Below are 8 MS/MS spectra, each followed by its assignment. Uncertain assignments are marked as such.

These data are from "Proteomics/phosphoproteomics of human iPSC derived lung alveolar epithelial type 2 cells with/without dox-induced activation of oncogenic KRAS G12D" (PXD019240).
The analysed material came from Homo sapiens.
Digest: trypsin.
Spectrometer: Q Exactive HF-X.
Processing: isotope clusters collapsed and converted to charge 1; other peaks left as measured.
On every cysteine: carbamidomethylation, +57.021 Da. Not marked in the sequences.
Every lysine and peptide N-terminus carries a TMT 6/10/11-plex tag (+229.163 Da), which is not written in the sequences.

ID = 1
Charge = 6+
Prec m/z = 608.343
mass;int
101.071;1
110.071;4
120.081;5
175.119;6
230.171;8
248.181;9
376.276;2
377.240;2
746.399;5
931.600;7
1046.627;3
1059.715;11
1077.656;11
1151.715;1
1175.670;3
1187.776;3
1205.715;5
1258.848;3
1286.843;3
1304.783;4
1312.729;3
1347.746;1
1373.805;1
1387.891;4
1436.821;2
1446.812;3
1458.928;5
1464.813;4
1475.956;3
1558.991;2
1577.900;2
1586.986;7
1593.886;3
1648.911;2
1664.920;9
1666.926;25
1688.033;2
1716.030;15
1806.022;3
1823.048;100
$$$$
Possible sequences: unassigned

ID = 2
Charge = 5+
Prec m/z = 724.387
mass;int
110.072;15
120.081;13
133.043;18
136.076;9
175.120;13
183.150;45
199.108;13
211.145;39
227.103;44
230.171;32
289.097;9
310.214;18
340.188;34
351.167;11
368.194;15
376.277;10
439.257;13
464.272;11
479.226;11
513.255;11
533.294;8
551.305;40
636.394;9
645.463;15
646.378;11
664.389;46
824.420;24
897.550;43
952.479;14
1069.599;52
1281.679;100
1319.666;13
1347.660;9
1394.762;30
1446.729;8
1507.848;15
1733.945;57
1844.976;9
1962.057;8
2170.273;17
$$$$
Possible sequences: not identified

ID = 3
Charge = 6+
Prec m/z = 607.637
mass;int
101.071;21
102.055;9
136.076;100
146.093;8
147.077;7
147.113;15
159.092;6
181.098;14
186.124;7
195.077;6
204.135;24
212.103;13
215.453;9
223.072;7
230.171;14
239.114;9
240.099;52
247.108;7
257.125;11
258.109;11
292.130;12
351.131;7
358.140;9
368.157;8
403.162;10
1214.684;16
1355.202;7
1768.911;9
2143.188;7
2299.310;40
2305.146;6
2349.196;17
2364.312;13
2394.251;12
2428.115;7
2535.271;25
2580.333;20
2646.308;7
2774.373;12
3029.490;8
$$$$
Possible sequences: no confident match

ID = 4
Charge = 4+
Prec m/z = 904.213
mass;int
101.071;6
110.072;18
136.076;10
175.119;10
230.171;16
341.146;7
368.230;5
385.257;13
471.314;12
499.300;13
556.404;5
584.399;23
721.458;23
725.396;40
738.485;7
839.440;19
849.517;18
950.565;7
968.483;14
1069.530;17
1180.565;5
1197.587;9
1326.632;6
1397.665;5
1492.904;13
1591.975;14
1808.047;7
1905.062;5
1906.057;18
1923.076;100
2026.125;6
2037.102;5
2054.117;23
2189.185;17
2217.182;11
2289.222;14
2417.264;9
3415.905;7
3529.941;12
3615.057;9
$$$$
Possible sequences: {"ALGIHQTGQKVTDDMYAEQTENPENPLR": "99%"}
Peak assignments: Imm-Q = 101.07, Imm-H = 110.07, Imm-Y = 136.08, y1 = 175.12, intact tag = 230.17, ENP internal = 341.15, y3-17 = 368.23, y3 = 385.26, b3 = 471.31, y4 = 499.30, a4 = 556.40, b4 = 584.40, b5 = 721.46, y6 = 725.40, y7 = 839.44, b6 = 849.52, b7 = 950.57, y8 = 968.48, y9 = 1069.53, y10-17 = 1180.57, y10 = 1197.59, y11 = 1326.63, y12 = 1397.67, b10 = 1492.90, b11 = 1591.98, b13 = 1808.05, b14-18 = 1905.06, b14-17 = 1906.06, b14 = 1923.08, a15 = 2026.13, b15-17 = 2037.10, b15 = 2054.12, a16 = 2189.19, b16 = 2217.18, b18 = 2417.26

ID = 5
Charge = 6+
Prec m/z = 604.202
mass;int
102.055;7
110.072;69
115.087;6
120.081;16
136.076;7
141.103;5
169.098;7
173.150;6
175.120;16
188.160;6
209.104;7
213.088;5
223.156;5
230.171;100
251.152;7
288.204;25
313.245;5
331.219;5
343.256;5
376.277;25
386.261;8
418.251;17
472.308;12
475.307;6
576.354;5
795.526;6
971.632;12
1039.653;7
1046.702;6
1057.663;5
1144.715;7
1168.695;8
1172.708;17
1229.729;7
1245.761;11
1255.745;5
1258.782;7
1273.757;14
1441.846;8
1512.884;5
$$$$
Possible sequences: {"TSPVKSNTPAAHLEIKPDELAKK": "90%"}
Peak assignments: Imm-E = 102.06, Imm-H = 110.07, intact tag = 230.17, b1 = 331.22, y1 = 376.28, b2 = 418.25, b5 = 971.63, y5 = 1046.70, a7 = 1144.72, b7 = 1172.71, a8 = 1245.76, b8-18 = 1255.75, y7 = 1258.78, b8 = 1273.76, b10 = 1441.85, b11 = 1512.88

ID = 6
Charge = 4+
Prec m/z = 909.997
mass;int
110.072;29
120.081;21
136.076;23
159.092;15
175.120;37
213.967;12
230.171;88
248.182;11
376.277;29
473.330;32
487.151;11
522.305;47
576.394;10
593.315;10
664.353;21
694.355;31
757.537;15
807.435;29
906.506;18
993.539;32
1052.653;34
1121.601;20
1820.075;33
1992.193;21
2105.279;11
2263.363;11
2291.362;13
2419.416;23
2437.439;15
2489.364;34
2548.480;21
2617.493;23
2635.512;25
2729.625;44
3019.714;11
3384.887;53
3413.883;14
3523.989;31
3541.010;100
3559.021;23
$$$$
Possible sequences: not identified

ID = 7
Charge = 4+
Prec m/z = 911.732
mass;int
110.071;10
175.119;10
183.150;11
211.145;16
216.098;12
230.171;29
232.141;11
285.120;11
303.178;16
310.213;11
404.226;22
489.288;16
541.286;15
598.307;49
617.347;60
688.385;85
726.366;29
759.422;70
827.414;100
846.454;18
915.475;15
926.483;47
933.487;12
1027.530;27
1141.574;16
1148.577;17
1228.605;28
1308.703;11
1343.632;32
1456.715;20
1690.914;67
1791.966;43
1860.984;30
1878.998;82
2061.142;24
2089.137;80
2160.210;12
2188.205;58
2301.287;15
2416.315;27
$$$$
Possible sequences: {"TSAQAASSQSANKTSPLVLDSNTVTQGHTAGR": "99%"}
Peak assignments: Imm-H = 110.07, y1 = 175.12, PL-28 internal = 183.15, PL internal = 211.15, SQ internal = 216.10, intact tag = 230.17, y2 = 232.14, y3 = 303.18, PLV internal = 310.21, y4 = 404.23, b3 = 489.29, y5 = 541.29, y6 = 598.31, b4 = 617.35, b5 = 688.39, y7 = 726.37, b6 = 759.42, y8 = 827.41, b7 = 846.45, b8-18 = 915.48, y9 = 926.48, b8 = 933.49, y10 = 1027.53, y11 = 1141.57, b10 = 1148.58, y12 = 1228.61, y13 = 1343.63, y14 = 1456.72, b13 = 1690.91, b14 = 1791.97, b15-18 = 1860.98, b15 = 1879.00, a17 = 2061.14, b17 = 2089.14, a18 = 2160.21, b18 = 2188.21, b19 = 2301.29, b20 = 2416.32

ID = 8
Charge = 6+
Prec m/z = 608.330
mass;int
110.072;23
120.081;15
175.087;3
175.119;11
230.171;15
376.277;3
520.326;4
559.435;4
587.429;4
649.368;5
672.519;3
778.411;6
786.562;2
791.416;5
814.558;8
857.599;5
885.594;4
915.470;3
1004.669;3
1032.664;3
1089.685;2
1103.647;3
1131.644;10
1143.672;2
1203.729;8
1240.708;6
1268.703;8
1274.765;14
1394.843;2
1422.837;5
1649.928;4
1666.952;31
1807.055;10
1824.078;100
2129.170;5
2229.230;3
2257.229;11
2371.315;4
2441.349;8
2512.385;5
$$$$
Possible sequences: {"NEEATKHLECTKQLAAAFHEEFVVR": "90%"}
Peak assignments: Imm-H = 110.07, Imm-F = 120.08, y1 = 175.12, intact tag = 230.17, y4 = 520.33, y5 = 649.37, y6 = 778.41, y7 = 915.47, a6 = 1103.65, b6 = 1131.64, a7 = 1240.71, b7 = 1268.70, b12 = 2129.17, a13 = 2229.23, b13 = 2257.23, b15 = 2441.35, b16 = 2512.39